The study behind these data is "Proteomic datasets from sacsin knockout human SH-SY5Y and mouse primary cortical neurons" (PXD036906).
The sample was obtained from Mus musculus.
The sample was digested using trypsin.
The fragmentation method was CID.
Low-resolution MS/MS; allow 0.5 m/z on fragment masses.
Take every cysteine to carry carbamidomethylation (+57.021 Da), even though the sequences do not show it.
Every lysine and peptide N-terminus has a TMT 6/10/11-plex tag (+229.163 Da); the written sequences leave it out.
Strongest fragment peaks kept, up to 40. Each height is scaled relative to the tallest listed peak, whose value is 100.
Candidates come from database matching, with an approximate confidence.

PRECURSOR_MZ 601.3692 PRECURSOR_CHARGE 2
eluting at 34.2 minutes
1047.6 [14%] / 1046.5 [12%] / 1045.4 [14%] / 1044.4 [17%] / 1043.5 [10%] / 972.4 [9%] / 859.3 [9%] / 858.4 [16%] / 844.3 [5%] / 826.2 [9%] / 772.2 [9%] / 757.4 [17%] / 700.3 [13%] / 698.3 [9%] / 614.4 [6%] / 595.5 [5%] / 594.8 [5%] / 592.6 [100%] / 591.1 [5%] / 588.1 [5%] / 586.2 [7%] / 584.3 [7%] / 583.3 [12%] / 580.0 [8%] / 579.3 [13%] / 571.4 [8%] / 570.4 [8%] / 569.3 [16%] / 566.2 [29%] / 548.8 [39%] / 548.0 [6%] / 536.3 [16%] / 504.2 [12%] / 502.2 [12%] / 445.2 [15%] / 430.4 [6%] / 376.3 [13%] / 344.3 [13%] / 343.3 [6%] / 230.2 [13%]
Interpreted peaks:
  376.3 y1
  504.2 y2
  700.3 y4
  757.4 y5
  858.4 y6
  445.2 b2
  502.2 b3
  698.3 b5
  826.2 b6
  586.2 y3-NH3
  592.6 p-H2O++
  859.3 y6 isotope
Best candidate: NTGPVQK
Estimated confidence: very likely
Theoretical neutral mass: 1200.7232 Da
Matched intensity: 42%
Bond coverage: 5 of 6
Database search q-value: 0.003
Protein match: Sentrin-specific protease 7 (Senp7, Q8BUH8)
Residues: 728-734
Organism: Mus musculus